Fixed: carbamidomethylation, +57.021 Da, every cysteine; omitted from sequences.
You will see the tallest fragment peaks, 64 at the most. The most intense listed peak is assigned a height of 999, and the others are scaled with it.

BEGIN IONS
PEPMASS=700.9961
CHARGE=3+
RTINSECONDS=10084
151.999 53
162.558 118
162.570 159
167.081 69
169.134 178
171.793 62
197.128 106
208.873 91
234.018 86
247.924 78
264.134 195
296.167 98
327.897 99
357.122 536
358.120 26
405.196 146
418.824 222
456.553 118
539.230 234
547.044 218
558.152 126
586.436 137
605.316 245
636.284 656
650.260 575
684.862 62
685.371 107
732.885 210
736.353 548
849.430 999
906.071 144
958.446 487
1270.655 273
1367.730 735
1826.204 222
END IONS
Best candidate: (-17.03)-QMNLS(+79.97)PPPAGPVIMSIEEK (99%)
Modified residues: cyclisation to pyroglutamate on the N-terminus and phosphorylation on S5
Molecular formula: C89H146N21O31PS2
Theoretical neutral mass: 2099.9673 Da
Mass error: -0.4 ppm
Explained intensity: 64%
Bonds covered: 8 of 18
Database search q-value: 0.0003
Precursor neutral mass: 2099.966 Da
Residues whose order the peaks leave open: Q1-N3, L4-S5, P8-V12, S15-I16, E17-K19
Assigned peaks:
ion	m/z
y_7	849.430
y_13	1367.730
b_6-H3PO4	636.284
y_6	736.353
b_3	357.122
b_10-H3PO4	958.446
y_12	1270.655
y_5	605.316
b_5-H3PO4	539.230
y_14++	732.885
int(PV-CO)	169.134
y_3	405.196
int(PV)	197.128

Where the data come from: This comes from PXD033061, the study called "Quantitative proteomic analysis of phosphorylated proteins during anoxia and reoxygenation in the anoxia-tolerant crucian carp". This one is from Carassius carassius. Recorded for this sample: material: brain; extract: phosphopeptides (TiO2 enrichment). Digestion protease: trypsin. Instrument for these spectra: Q Exactive.